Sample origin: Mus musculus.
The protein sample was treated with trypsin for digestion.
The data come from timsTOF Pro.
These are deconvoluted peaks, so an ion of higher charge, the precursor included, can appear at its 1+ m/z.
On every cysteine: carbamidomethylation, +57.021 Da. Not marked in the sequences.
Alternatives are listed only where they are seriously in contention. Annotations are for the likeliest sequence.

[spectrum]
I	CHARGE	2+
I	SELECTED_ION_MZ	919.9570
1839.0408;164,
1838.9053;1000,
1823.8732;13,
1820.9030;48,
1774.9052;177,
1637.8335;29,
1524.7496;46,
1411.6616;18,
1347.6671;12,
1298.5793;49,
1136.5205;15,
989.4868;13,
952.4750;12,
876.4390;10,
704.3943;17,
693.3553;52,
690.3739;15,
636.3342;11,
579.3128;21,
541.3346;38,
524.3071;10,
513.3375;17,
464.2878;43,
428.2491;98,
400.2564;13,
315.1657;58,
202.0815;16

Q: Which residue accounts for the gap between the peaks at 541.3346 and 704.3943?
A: Gap: 163.0597 | Match: tyrosine (Y) | Residue mass: 163.0633

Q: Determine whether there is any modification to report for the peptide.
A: Yes; oxidation on M7 and deamidation on N13.

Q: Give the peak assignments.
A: 464.2878 y4, 579.3128 y5 +N(+0.98), 636.3342 y6 +G, 693.3553 y7 +G, 1298.5793 y12, 1411.6616 y13 +I, 1524.7496 y14 +L, 1637.8335 y15 +I, 876.4390 y16^2+ +N, 202.0815 b2 +SN, 315.1657 b3 +I, 428.2491 b4 +L, 541.3346 b5 +I, 704.3943 b6 +Y, 952.4750 b8 +M(+15.99)T, 1347.6671 y13-CH4SO, 524.3071 b5-NH3, 400.2564 a4, 513.3375 a5, 1838.9053 prec

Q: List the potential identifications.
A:
* SNILIYM(+15.99)TGHGGN(+0.98)GFLK	0.99

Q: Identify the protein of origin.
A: GPI-anchor transamidase (Pigk, Q9CXY9), residues 155 to 171.

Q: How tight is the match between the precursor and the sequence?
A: Calculation gives m/z 919.9589, hence an error of -2.1 ppm.